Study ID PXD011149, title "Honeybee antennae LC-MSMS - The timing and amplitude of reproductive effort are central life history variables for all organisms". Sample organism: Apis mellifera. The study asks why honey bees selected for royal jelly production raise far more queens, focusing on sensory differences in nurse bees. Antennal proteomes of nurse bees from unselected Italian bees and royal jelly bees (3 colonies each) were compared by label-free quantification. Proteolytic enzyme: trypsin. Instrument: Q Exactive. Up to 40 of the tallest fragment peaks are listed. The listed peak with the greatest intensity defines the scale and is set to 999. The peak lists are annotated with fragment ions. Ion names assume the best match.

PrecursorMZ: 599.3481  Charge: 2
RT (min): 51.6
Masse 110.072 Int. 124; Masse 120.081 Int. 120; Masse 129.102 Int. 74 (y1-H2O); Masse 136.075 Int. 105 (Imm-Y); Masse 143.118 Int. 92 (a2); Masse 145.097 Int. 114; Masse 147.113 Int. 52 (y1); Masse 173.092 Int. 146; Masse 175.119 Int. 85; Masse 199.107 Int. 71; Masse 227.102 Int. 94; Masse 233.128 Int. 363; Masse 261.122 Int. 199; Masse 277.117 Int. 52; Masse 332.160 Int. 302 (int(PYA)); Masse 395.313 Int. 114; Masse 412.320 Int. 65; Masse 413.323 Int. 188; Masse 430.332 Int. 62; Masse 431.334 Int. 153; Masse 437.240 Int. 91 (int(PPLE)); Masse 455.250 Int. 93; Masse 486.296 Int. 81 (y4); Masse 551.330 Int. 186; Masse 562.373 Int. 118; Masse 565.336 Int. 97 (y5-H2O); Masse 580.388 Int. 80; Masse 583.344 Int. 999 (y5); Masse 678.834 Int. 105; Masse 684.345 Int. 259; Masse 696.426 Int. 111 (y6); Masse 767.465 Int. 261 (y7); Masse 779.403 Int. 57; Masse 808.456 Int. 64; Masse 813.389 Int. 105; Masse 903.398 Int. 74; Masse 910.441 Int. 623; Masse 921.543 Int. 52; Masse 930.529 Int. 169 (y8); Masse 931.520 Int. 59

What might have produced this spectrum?
1. GIPYALPPLEK (confidence 99%)

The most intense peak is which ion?
The ion at m/z 583.344 is y5, corresponding to the last 5 residues (PPLEK), charge 1+.

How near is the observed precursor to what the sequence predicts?
The error is +0.9 ppm, given a calculated m/z of 599.3475.

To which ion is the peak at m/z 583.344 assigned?
What appears at m/z 583.344 is y5, namely the last 5 residues (PPLEK), charge 1+.